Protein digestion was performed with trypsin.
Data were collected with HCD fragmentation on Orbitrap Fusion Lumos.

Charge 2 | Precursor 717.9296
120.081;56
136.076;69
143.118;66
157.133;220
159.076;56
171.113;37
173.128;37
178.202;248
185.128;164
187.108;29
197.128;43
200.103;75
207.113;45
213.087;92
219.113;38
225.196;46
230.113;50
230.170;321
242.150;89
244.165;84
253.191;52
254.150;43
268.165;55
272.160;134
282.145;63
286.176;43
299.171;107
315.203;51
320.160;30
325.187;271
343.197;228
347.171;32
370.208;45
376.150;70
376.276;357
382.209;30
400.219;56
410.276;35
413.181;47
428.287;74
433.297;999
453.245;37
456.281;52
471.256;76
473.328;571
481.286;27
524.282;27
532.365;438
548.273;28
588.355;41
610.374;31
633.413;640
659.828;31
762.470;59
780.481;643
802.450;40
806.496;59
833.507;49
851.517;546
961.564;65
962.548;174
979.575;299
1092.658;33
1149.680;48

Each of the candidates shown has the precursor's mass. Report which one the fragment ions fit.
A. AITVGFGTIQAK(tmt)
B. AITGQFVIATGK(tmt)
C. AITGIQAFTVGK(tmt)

C = AITGIQAFTVGK(tmt). Matched b and y fragment ions: 4 for A, 8 for B and 14 for C.

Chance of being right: 99%
Fragment annotation: 120.08 = immonium F | 143.12 = GI-28 internal | 157.13 = a2 | 159.08 = TG internal | 171.11 = GI internal | 185.13 = b2 | 200.10 = QA internal | 219.11 = AF internal | 230.17 = tag ion | 242.15 = IQ internal | 254.15 = ITG-18 internal | 268.17 = b3-18 | 272.16 = ITG internal | 286.18 = b3 | 299.17 = GIQ internal | 315.20 = a4 | 320.16 = AFT internal | 325.19 = b4-18 | 343.20 = b4 | 347.17 = QAF internal | 370.21 = GIQA internal | 376.28 = y1 | 400.22 = TGIQ internal | 428.29 = a5 | 433.30 = y2 | 456.28 = b5 | 481.29 = y7-18^2+ | 532.37 = y3 | 633.41 = y4 | 762.47 = y5-18 | 780.48 = y5 | 802.45 = b8 | 833.51 = y6-18 | 851.52 = y6 | 961.56 = y7-18 | 962.55 = y7-17 | 979.58 = y7 | 1092.66 = y8 | 1149.68 = y9